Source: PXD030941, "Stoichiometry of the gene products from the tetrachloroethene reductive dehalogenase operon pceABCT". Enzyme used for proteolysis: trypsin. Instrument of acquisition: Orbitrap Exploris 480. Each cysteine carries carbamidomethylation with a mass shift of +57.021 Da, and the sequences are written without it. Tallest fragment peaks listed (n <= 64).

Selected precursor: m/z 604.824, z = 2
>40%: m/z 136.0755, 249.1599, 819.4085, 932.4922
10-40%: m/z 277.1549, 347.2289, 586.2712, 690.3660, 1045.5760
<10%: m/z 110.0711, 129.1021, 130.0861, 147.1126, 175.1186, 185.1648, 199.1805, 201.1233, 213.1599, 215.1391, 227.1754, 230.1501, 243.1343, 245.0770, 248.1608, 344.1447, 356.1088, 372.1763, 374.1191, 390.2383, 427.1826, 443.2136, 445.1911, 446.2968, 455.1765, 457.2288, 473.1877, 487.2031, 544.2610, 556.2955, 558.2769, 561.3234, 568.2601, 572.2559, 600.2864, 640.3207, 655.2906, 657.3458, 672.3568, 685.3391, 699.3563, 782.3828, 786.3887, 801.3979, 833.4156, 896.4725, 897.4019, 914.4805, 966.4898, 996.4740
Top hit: YLLEEDVVTK
Reliability: 0.99
Elemental formula: C55H89N11O19
Share of listed intensity explained: 87%
Backbone bonds with an ion: 9 of 9
Measured neutral mass: 1207.633 Da
Cleavage: one end was not made by the enzyme
Labelled peaks: 129.1021 (y(1)-H2O); 130.0861 (y(1)-NH3); 136.0755 (imm Y); 147.1126 (y(1)); 199.1805 (int. LL-CO); 201.1233 (int. VT); 215.1391 (int. LE-CO); 227.1754 (int. LL); 230.1501 (y(2)-H2O); 243.1343 (int. LE); 245.0770 (int. ED); 248.1608 (y(2)); 249.1599 (a(2)); 277.1549 (b(2)); 344.1447 (int. EDV); 347.2289 (y(3)); 356.1088 (int. EED-H2O); 372.1763 (int. LEE); 374.1191 (int. EED); 390.2383 (b(3)); 443.2136 (int. EDVV); 446.2968 (y(4)); 473.1877 (int. EEDV); 487.2031 (int. LEED); 561.3234 (y(5)); 672.3568 (y(6)-H2O); 690.3660 (y(6)); 801.3979 (y(7)-H2O); 819.4085 (y(7)); 914.4805 (y(8)-H2O); 932.4922 (y(8)); 1045.5760 (y(9))